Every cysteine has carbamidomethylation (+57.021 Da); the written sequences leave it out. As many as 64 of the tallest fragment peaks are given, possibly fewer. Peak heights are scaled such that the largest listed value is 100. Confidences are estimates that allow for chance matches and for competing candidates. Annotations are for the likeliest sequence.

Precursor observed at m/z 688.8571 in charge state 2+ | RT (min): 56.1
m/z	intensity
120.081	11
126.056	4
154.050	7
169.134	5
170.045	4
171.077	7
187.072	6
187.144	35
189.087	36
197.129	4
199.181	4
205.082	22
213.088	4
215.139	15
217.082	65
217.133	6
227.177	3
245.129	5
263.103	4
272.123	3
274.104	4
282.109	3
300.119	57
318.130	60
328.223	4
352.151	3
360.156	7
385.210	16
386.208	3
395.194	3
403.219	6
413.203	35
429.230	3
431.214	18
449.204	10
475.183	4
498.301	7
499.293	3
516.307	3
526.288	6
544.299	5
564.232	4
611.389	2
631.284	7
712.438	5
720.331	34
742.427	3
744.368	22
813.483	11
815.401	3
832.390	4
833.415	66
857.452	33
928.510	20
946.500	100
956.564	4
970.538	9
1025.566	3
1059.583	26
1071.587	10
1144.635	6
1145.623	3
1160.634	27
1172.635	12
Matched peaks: 120.081 imm(F) | 187.072 y2-H2O | 187.144 TI-CO internal | 189.087 a2 | 197.129 TI-H2O internal | 199.181 II-CO internal | 205.082 y2 | 213.088 DP internal | 215.139 TI internal | 217.082 b2 | 217.133 PF-CO internal | 227.177 II internal | 245.129 PF internal | 263.103 FD internal | 300.119 b3-H2O | 318.130 b3 | 328.223 TII internal | 352.151 y3 | 360.156 DPF internal | 403.219 a4 | 413.203 b4-H2O | 431.214 b4 | 449.204 y4 | 475.183 DPFD internal | 498.301 ILRD internal | 516.307 a5 | 526.288 b5-H2O | 544.299 b5 | 564.232 y5 | 720.331 y6 | 813.483 b7 | 815.401 y7-H2O | 833.415 y7 | 928.510 b8 | 946.500 y8 | 1025.566 b9 | 1059.583 y9 | 1144.635 a10 | 1145.623 a10 13C | 1160.634 y10 | 1172.635 b10
Match: SETIILRDPFDA, probability 99%
PTMs: none; Chemical formula: C61H97N15O21; Monoisotopic mass: 1375.6983 Da; Error: +0.9 ppm; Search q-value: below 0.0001; From protein: Adenylosuccinate synthetase 2 (purA2, Q7MAX9); Organism: Photorhabdus laumondii

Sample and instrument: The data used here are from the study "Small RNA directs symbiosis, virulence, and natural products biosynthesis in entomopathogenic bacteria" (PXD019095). Source organism: Photorhabdus laumondii. Protease: trypsin. Instrument used: Q Exactive.